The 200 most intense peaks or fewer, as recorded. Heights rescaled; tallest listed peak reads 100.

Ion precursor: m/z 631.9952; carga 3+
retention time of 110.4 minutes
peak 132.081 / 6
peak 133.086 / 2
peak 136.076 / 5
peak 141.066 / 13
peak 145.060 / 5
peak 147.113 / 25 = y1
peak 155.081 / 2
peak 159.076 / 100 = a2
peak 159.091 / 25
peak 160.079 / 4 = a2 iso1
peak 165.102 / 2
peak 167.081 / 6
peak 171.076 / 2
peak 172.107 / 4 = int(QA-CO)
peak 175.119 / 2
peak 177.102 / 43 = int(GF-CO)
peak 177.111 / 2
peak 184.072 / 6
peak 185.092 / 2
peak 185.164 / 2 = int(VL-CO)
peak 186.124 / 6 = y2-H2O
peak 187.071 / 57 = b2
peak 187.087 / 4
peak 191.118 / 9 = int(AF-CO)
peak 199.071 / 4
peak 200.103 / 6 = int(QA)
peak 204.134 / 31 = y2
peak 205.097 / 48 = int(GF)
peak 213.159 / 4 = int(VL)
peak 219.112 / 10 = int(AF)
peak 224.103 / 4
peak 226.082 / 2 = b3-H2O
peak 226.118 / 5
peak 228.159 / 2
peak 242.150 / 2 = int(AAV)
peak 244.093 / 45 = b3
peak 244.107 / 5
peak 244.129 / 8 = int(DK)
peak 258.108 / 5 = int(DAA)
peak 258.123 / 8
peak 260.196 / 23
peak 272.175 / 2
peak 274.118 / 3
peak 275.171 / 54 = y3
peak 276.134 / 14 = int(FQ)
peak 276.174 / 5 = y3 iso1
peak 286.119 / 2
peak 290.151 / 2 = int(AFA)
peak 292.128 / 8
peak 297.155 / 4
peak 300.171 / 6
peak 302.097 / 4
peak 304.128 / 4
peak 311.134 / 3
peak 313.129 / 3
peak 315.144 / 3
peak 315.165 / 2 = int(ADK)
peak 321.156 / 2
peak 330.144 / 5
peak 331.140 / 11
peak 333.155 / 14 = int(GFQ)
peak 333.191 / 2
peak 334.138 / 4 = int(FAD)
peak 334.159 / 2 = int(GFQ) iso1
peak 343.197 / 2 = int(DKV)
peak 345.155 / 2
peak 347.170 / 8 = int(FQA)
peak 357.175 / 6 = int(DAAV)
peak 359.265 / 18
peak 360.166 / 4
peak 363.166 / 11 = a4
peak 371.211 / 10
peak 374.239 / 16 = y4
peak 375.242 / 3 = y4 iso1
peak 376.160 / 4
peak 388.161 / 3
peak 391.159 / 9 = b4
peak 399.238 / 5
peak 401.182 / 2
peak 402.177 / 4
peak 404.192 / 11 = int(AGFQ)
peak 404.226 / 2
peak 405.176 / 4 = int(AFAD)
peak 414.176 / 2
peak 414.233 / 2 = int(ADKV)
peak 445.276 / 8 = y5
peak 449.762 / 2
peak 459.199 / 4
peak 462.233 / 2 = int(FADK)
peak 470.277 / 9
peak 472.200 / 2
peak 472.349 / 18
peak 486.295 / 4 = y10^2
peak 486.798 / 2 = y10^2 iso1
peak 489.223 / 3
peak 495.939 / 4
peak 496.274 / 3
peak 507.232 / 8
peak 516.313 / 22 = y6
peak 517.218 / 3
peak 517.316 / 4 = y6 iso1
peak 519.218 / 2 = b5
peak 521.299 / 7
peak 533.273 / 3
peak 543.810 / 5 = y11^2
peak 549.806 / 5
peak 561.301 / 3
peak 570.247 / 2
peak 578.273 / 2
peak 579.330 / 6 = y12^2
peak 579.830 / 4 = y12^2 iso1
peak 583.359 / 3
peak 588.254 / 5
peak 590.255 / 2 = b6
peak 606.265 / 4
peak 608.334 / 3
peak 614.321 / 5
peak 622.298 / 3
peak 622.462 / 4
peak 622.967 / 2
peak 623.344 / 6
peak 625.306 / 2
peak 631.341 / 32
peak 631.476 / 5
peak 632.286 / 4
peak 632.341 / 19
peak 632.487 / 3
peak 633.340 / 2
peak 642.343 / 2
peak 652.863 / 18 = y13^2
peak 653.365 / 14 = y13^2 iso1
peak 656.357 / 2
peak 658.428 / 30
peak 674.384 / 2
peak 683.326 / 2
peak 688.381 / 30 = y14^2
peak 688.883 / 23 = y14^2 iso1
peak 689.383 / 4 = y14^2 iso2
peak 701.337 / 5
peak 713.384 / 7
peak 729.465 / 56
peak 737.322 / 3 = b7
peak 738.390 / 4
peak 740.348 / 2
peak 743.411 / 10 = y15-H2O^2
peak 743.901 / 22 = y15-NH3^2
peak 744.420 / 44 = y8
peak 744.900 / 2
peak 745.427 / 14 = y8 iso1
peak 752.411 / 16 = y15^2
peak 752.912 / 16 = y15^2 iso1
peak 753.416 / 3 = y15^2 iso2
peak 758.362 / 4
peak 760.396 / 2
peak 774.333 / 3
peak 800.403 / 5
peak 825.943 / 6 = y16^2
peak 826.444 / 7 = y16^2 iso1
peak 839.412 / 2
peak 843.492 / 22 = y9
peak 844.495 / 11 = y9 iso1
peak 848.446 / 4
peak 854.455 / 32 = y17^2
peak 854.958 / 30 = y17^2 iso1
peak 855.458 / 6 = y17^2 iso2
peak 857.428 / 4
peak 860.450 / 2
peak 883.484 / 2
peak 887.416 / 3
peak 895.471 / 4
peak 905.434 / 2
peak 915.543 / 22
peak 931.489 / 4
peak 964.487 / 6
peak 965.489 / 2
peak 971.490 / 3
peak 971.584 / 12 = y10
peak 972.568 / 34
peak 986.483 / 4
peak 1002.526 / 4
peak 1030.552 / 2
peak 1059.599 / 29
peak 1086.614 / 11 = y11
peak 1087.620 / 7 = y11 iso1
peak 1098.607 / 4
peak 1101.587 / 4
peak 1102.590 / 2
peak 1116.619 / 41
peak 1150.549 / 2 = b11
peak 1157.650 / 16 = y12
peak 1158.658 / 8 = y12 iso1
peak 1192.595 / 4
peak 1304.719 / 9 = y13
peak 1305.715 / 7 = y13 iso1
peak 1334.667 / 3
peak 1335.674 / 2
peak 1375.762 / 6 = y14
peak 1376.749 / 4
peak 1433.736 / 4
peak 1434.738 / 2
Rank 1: DAGFQAFADKVLDAAVAGK [firm, 99%]
Mods: none | Calculated monoisotopic mass: 1892.9632 Da | Backbone bonds with an ion: 16 of 18 | Measured neutral mass: 1892.964 Da | Order not fixed by the main ion series: D1-A2, L12-D13

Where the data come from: The peptides come from proteins digested with trypsin. Recorded with HCD fragmentation (instrument: Q Exactive HF).